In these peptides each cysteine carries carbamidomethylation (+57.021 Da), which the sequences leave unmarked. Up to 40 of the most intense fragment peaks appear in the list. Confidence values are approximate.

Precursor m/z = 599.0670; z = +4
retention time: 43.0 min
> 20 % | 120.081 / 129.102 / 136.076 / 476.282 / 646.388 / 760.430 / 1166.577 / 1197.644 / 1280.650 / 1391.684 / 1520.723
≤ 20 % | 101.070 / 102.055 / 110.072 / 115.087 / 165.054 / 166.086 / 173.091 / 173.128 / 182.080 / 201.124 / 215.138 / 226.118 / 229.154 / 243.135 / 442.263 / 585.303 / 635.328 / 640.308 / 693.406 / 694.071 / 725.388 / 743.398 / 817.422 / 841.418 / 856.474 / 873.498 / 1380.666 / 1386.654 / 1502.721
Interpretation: IEAHGTGTKVGDPQELNGITRSL
Confidence: 90%
Monoisotopic mass: 2392.2347 Da | Precursor error: +1.8 ppm | Intensity explained: 46% | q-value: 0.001 | Source protein: Fatty acid synthase (Fasn, P19096) | Position in protein: 290-312 | Organism: Mus musculus | Neutral mass: 2392.239 Da | Order not shown by the fragments: I1-E2, A3-H4, G5-D12, P13-Q14, G18-I19, T20-L23
Fragment matches:
mz,ion
101.070,imm. Q
102.055,imm. E
110.072,imm. H
201.124,y2-H2O+
215.138,a2+
226.118,b4++
243.135,b2+
476.282,y4+
646.388,y6+
743.398,y7-NH3+
760.430,y7+
1166.577,b12+
1391.684,b14+
1502.721,b15-H2O+
1520.723,b15+

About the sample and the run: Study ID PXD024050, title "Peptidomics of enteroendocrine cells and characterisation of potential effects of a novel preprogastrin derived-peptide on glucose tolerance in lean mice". The sample comes from Mus musculus. Peptides analyzed as is, no protease digest. MS instrument: Q Exactive.